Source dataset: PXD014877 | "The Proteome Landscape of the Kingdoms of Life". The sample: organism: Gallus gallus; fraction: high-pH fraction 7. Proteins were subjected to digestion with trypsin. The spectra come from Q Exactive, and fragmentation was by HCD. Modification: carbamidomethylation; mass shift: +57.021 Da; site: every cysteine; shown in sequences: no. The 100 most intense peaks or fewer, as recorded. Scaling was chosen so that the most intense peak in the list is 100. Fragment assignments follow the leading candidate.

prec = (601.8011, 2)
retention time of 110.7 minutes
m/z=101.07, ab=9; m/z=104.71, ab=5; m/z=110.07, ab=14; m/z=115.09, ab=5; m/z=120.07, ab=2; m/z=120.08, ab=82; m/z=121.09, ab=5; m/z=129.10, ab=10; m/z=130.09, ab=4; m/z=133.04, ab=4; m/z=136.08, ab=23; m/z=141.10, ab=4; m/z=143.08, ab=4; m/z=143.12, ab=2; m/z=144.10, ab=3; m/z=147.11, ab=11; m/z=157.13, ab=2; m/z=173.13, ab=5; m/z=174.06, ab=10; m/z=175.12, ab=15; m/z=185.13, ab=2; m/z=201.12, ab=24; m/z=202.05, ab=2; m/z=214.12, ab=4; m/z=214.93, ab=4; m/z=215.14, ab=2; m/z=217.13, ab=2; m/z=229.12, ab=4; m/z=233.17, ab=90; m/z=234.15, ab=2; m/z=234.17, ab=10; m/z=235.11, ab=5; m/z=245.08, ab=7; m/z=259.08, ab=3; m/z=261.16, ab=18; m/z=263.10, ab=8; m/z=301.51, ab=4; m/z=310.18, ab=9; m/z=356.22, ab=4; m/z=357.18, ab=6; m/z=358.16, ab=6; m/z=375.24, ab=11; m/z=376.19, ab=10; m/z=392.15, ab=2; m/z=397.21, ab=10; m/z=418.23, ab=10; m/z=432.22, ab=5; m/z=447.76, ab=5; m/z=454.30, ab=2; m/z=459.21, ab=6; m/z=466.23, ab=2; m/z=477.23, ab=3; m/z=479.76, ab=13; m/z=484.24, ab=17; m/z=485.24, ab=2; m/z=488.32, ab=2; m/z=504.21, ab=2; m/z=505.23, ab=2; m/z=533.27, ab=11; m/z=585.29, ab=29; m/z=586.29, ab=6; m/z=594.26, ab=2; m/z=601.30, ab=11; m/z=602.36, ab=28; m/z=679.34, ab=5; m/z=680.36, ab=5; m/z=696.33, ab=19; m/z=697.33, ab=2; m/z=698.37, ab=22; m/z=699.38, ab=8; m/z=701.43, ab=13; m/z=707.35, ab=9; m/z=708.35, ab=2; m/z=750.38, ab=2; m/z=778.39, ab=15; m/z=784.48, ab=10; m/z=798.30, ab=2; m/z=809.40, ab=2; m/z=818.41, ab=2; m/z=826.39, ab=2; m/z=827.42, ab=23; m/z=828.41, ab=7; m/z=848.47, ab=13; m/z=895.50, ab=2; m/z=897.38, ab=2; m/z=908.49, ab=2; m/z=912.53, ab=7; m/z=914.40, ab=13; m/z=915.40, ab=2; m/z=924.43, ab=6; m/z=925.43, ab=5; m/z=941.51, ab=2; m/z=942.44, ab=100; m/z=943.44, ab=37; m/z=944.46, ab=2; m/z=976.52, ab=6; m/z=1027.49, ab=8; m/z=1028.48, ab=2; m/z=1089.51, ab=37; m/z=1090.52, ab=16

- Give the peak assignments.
  imm(F) at 120.08, imm(F) isotope at 121.09, y1-H2O at 129.10, y1-NH3 at 130.09, imm(Y) at 136.08, y1 at 147.11, LT internal at 215.14, a2 at 233.17, a2 isotope at 234.17, FD-CO internal at 235.11, DE internal at 245.08, b2 at 261.16, FD internal at 263.10, y2 at 310.18, DEL internal at 358.16, b3 at 376.19, FDE internal at 392.15, y3 at 397.21, y4-H2O at 466.23, y4 at 484.24, y4 isotope at 485.24, b4 at 505.23, y5 at 585.29, y5 isotope at 586.29, y6-H2O at 680.36, y6 at 698.37, y6 isotope at 699.38, y7-H2O at 809.40, y7 at 827.42, y7 isotope at 828.41, y8-H2O at 924.43, y8-H2O isotope at 925.43, y8 at 942.44, y8 isotope at 943.44, y9 at 1089.51, y9 isotope at 1090.52

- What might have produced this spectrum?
  LFDELTSSYK
Chance of being right: 99%

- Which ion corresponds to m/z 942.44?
  Ion y8 is the peak at m/z 942.44: the last 8 residues (DELTSSYK), charge 1+.

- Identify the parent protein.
  Widerborst, isoform H (wdb, A0A6F7R657, Drosophila melanogaster), residues 601 to 610 (other genes whose proteins hold it: 1).

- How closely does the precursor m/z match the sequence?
  The error is +0.8 ppm, given a calculated m/z of 601.8006.